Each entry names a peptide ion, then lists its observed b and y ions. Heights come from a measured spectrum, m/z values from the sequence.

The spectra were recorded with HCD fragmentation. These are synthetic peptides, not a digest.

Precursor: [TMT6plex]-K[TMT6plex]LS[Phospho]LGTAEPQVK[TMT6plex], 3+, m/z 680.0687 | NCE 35
294.218 11 b1++
302.205 2 y3++
350.731 37 y4++
376.276 64 y1
434.259 3 b3++
475.344 36 y2
519.312 5 b5++
569.836 2 b6++
603.403 15 y3
605.354 3 b7++
669.875 14 b8++
700.456 100 y4
829.498 9 y5
900.535 9 y6
1001.583 4 y7
1058.604 4 y8
1171.688 3 y9

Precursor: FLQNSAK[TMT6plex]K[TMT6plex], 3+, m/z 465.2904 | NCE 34
261.160 9 b2
367.270 16 y2++
376.276 18 y1
389.218 2 b3
402.789 16 y3++
446.305 36 y4++
503.326 95 y5++
567.356 100 y6++
623.898 10 y7++

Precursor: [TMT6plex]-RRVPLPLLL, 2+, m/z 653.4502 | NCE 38
132.102 3 y1
245.186 30 y2
369.750 10 b4++
386.271 12 b1
426.292 37 b5++
455.323 30 y4
460.818 5 y8++
474.819 40 b6++
531.361 100 b7++
542.372 8 b2
587.903 71 b8++
641.441 10 b3
764.528 10 y7
851.578 11 b5
920.629 8 y8

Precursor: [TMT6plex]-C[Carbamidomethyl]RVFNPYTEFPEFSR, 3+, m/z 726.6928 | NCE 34
175.119 35 y1
262.151 5 y2
273.655 13 b2++
318.161 18 y5++
323.189 4 b3++
390.201 3 b1
391.695 5 y6++
396.723 10 b4++
409.219 37 y3
453.745 59 b5++
502.271 49 b6++
538.262 7 y4
546.302 3 b2
583.803 51 b7++
634.326 24 b8++
635.315 76 y5
636.798 6 y10++
698.848 100 b9++
772.382 45 b10++
782.383 42 y6
792.439 6 b4
885.430 30 b12++
906.482 18 b5
911.426 21 y7
958.964 3 b13++
1002.480 2 b14++
1012.473 62 y8
1272.589 13 y10
1396.688 3 b9

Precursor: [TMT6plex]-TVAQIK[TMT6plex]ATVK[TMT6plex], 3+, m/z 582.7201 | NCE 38
331.218 46 b1
376.276 100 y1
430.286 38 b2
475.344 28 y2
501.323 39 b3
502.847 25 y5++
550.366 52 b6++
559.389 31 y6++
576.392 39 y3
585.884 25 b7++
623.418 26 y7++
629.382 53 b4
636.408 44 b8++
647.429 49 y4
658.937 50 y8++
685.942 29 b9++
708.471 42 y9++
742.466 24 b5
1004.687 11 y5

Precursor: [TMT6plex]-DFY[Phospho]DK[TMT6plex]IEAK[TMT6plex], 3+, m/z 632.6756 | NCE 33
345.197 19 b1
376.276 21 y1
447.313 16 y2
523.852 100 y5++
576.355 15 y3
581.366 3 y6++
604.294 11 b5++
660.836 12 b6++
689.440 5 y4
702.881 4 y7++
725.357 16 b7++
760.876 4 b8++
776.415 17 y8++
850.322 33 b4